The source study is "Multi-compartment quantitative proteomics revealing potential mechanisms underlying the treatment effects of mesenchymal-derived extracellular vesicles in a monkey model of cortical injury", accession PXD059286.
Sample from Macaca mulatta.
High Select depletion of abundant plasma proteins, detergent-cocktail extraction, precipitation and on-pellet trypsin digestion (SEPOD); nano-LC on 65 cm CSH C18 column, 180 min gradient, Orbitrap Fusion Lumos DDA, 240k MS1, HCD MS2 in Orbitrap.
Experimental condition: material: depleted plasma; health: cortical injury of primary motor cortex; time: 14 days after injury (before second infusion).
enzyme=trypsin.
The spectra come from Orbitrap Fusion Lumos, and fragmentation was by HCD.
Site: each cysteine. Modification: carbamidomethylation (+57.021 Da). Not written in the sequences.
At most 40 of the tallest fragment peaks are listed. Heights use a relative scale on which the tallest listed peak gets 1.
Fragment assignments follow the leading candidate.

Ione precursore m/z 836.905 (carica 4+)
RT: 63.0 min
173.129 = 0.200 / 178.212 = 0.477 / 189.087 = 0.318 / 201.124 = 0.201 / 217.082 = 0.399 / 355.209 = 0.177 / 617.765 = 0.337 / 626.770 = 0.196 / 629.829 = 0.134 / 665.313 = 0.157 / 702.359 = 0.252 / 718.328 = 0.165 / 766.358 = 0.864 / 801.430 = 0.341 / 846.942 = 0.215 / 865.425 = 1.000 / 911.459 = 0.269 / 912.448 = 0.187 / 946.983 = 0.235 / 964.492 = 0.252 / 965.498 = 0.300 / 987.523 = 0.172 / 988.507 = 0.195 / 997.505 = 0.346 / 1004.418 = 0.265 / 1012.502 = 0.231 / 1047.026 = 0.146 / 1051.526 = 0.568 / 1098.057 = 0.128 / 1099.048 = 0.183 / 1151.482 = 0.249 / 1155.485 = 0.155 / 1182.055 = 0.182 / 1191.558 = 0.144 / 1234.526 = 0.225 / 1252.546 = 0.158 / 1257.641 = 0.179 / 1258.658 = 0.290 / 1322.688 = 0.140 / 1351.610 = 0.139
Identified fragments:
355.209 y3
665.313 y5
766.358 y6
865.425 y7
964.492 y8
1051.526 y9
1322.688 y12
846.942 y16++
911.459 y17++
946.983 y18++
997.505 y19++
217.082 b2
1004.418 b9
1151.482 b10
1252.546 b11
626.770 b11++
1351.610 b12
201.124 y2-NH3
702.359 y6-CH4SO
801.430 y7-CH4SO
987.523 y9-CH4SO
988.507 y19-H2O++
1234.526 b11-H2O
617.765 b11-H2O++
1182.055 b23-H2O++
189.087 a2
965.498 y8 M+1
What it could be:
- SEETKENEGFTVTAEGKGQGTLSVVTM[Oxidation]YHAK, 0.99
Intensity explained: 76%
Backbone bonds with an ion: 15 of 30
Measured neutral mass: 3343.591 Da
Residues whose order the peaks leave open: S1-E2, E3-G9, G16-Q19, G20-L22, M27-Y28, H29-K31